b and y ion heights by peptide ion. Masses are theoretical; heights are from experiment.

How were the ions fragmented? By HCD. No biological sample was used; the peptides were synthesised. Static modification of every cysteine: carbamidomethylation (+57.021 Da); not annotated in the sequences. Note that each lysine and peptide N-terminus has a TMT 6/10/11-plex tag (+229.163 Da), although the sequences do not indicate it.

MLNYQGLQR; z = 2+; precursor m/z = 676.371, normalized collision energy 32
175.119[0.82] <y1>
303.178[0.10] <y2>
361.211[0.89] <b1>
416.262[0.03] <y3>
473.283[0.21] <y4>
474.295[0.47] <b2>
496.270[0.39] <y8²⁺>
588.338[0.68] <b3>
601.342[0.15] <y5>
751.401[0.42] <b4>
764.405[0.27] <y6>
878.448[0.57] <y7>
879.460[0.63] <b5>
936.481[0.90] <b6>
991.532[1.00] <y8>
1049.565[0.48] <b7>
1177.624[0.41] <b8>

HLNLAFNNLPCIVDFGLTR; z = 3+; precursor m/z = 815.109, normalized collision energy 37
175.119[0.11] <y1>
276.167[0.03] <y2>
297.682[0.41] <b3²⁺>
354.224[0.61] <b4²⁺>
367.229[0.19] <b1>
389.251[0.03] <y3>
389.742[0.53] <b5²⁺>
446.272[0.07] <y4>
463.276[0.10] <b6²⁺>
480.313[0.15] <b2>
520.298[0.19] <b7²⁺>
577.319[0.17] <b8²⁺>
589.305[0.08] <y10²⁺>
593.341[0.59] <y5>
594.356[0.53] <b3>
633.861[0.09] <b9²⁺>
707.440[0.34] <b4>
708.367[0.11] <y6>
778.477[0.62] <b5>
807.436[0.26] <y7>
920.520[0.17] <y8>
925.546[0.19] <b6>
1039.589[0.11] <b7>
1080.551[0.17] <y9>
1153.632[0.17] <b8>
1177.603[1.00] <y10>
1266.716[0.06] <b9>
1290.688[0.03] <y11>
1404.730[0.02] <y12>

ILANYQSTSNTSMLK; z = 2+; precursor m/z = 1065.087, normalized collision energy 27
343.254[1.00] <b1>
376.276[1.00] <y1>
456.338[1.00] <b2>
527.375[0.50] <b3>
641.418[0.50] <b4>

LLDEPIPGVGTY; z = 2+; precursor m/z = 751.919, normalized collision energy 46
182.081[0.12] <y1>
283.129[0.04] <y2>
340.150[0.01] <y3>
343.254[0.40] <b1>
456.338[0.19] <b2>
571.365[1.00] <b3>
593.293[0.03] <y6>
700.408[0.46] <b4>
797.461[0.19] <b5>
910.545[0.05] <b6>

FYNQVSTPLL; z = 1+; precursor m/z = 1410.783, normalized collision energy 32
377.239[0.35] <b1>
540.302[0.28] <b2>
654.345[0.44] <b3>
782.403[1.00] <b4>
881.472[0.92] <b5>
968.504[0.79] <b6>
1069.552[0.58] <b7>
1279.688[0.12] <b9>

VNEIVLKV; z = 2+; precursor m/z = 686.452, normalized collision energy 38
329.239[0.76] <b1>
443.282[0.29] <b2>
475.344[0.70] <y2>
572.324[1.00] <b3>
588.428[0.77] <y3>
627.913[1.00] <b7²⁺>
685.408[0.91] <b4>
687.497[0.75] <y4>
784.477[0.87] <b5>
800.581[0.36] <y5>
897.561[0.54] <b6>
929.623[0.16] <y6>
1043.666[0.64] <y7>

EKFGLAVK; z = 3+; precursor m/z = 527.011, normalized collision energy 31
358.739[0.34] <b2²⁺>
376.276[0.57] <y1>
432.281[0.39] <y6²⁺>
460.784[0.61] <b4²⁺>
475.344[0.47] <y2>
517.326[1.00] <b5²⁺>
546.381[0.73] <y3>
552.845[0.90] <b6²⁺>
602.379[0.52] <b7²⁺>
610.910[0.54] <y7²⁺>
659.465[0.21] <y4>
716.487[0.38] <y5>
863.539[0.21] <b3>
920.561[0.05] <b4>
1033.645[0.04] <b5>
1104.682[0.06] <b6>
1203.750[0.04] <b7>